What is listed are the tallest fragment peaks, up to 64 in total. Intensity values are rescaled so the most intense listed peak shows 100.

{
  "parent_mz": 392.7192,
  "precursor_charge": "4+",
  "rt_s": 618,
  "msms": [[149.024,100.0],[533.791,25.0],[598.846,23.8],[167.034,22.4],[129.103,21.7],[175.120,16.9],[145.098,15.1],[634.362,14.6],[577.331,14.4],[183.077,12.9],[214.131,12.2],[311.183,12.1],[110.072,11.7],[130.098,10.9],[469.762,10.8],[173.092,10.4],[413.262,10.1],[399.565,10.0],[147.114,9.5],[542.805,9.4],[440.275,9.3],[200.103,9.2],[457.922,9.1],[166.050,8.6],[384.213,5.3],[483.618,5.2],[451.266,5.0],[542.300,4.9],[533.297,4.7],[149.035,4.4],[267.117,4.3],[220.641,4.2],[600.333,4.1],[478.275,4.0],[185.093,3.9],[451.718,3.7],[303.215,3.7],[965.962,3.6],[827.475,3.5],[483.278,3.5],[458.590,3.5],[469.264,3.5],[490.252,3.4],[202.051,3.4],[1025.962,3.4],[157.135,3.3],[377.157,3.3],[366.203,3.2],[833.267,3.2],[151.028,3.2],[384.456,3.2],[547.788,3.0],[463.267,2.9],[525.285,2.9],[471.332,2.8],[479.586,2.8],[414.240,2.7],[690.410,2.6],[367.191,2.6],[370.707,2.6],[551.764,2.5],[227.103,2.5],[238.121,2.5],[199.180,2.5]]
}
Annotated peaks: 175.120 is y1, 303.215 is y2, 440.275 is y3, 220.641 is y3++, 577.331 is y4, 690.410 is y5, 827.475 is y6, 414.240 is y6++, 478.275 is y7++, 542.300 is y8++, 598.846 is y9++, 399.565 is y9+++, 634.362 is y10++, 200.103 is b2, 469.762 is y7-NH3++, 533.791 is y8-NH3++, 183.077 is b2-NH3, 110.072 is Imm-H
Candidate: AQTALQQHLHHKR [secure, 99%]
Mods: none; Formula: C67H110N26O18; Monoisotopic mass: 1566.8491 Da; Precursor error: -0.9 ppm; Protein match: Methylcytosine dioxygenase TET3 (TET3, O43151); Taxon: Homo sapiens; Observed mass: 1566.848 Da; Stretches of unproven order: A1-Q2

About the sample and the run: The sample under study is from Homo sapiens. Conditions of this sample: treatment: SP1 motif DNA; method: label-free; reduction/alkylation: TCEP and MMTS. Digestion was done with trypsin. The method of fragmentation was HCD.